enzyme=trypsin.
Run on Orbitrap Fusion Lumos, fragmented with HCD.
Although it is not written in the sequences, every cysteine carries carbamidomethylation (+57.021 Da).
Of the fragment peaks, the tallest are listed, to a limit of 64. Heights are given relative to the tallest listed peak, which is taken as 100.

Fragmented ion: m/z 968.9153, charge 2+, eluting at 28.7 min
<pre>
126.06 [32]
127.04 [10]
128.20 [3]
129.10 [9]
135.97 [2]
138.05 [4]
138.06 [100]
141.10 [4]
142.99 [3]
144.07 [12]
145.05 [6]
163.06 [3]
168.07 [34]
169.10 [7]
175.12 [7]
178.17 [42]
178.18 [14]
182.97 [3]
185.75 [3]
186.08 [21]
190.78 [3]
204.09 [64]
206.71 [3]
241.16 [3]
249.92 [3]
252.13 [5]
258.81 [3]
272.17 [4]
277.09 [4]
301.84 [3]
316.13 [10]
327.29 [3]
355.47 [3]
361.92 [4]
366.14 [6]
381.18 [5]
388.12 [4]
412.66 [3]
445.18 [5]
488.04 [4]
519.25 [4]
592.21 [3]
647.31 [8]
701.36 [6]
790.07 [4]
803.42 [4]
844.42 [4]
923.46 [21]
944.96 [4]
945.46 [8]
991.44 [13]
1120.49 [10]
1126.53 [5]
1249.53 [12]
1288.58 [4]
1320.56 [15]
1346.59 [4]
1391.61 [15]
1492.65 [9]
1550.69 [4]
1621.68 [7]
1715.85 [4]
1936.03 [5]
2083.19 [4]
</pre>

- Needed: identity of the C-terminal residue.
  The residue is arginine (R).

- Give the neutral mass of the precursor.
  Evaluating 2 × (m/z − 1.00728) gives 1935.816 Da.

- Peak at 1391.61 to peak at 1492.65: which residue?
  Observed 101.04, residue mass 101.05, matched to threonine (T).

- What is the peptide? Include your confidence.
  PAM(ox)ETAAEENTEQSQER (secure)

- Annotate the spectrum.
  m/z 1391.61: y12
m/z 1320.56: y11
m/z 991.44: y8
m/z 1249.53: y10
m/z 1120.49: y9
m/z 316.13: b3
m/z 1492.65: y13
m/z 647.31: y5
m/z 175.12: y1
m/z 169.10: b2
m/z 1621.68: y14
m/z 445.18: b4
m/z 252.13: b3-CH4SO
m/z 381.18: b4-CH4SO
m/z 519.25: y4
m/z 141.10: a2